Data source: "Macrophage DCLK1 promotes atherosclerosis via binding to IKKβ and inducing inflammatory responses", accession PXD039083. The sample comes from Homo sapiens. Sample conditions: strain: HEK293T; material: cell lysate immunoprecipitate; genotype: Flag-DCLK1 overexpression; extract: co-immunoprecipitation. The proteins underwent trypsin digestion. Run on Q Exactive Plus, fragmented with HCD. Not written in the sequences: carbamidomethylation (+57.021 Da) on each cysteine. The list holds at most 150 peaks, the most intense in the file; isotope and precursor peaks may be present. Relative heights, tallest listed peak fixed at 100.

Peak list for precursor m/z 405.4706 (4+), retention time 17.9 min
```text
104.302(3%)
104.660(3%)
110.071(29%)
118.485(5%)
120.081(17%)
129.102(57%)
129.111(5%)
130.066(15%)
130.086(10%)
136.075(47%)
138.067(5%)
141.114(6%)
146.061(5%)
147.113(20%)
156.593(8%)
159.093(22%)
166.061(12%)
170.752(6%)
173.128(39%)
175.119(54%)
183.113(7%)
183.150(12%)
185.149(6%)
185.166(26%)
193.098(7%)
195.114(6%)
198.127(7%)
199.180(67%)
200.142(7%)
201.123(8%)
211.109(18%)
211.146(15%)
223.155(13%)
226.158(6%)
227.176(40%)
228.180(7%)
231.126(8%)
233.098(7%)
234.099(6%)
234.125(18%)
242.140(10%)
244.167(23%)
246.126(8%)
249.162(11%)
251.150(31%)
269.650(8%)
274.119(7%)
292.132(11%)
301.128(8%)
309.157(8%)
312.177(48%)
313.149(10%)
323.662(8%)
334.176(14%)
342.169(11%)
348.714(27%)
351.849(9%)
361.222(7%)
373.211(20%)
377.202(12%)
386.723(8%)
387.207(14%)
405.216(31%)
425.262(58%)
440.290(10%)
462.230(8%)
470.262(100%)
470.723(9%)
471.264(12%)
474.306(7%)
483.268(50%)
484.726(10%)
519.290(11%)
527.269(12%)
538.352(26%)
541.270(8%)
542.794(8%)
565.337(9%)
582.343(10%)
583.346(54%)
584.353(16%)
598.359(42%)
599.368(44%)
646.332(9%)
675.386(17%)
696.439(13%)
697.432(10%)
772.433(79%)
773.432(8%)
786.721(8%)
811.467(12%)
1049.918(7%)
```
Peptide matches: {"LHYKHESWLLHR": 0.99}
Calculated mass: 1617.8528 Da
Explained intensity: 22%
Cleavages seen: 7 of 11
Protein match: Deoxycytidine kinase (DCK, P27707)
Protein's organism: Homo sapiens
Observed mass: 1617.853 Da
Residues whose order the peaks leave open: Y3-E6, S7-W8
Peak assignments: y3 = 425.262 | y1 = 175.119 | y2 = 312.177 | imm(Y) = 136.075 | b2 = 251.150 | imm(H) = 110.071 | y4 = 538.352 | imm(W) = 159.093 | a2 = 223.155 | y6 = 811.467 | y11++++ = 377.202 | y2++ = 156.593 | b8++ = 541.270